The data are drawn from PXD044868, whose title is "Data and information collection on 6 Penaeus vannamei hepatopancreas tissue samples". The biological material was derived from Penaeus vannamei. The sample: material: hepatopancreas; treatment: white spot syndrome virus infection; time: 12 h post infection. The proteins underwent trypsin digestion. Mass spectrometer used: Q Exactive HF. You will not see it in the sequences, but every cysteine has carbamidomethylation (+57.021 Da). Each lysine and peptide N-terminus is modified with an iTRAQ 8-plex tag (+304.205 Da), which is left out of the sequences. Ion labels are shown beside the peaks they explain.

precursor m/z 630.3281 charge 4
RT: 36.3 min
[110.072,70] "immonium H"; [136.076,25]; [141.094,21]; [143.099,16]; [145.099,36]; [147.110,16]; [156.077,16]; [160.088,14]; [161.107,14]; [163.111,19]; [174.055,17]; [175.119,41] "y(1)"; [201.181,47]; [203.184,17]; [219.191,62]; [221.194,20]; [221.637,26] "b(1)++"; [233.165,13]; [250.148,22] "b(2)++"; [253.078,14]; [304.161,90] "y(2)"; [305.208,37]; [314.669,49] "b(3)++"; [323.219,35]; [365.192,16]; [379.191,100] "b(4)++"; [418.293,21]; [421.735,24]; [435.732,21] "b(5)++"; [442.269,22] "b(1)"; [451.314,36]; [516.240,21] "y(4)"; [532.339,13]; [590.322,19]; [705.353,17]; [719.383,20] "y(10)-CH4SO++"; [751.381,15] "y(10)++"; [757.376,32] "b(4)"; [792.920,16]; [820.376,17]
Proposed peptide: HGEEIFGTFTM(+15.99)KPN(+0.98)ER
How sure: very high
Mass error: +2.0 ppm
Matched intensity: 46%
Bonds covered: 9 of 15
From protein: type I protein arginine methyltransferase (C7M84_000925, A0A423TV72)
Protein positions: 298-313
Organism: Penaeus vannamei
Measured neutral mass: 2517.283 Da
Stretches of unproven order: G7-K12, P13-N14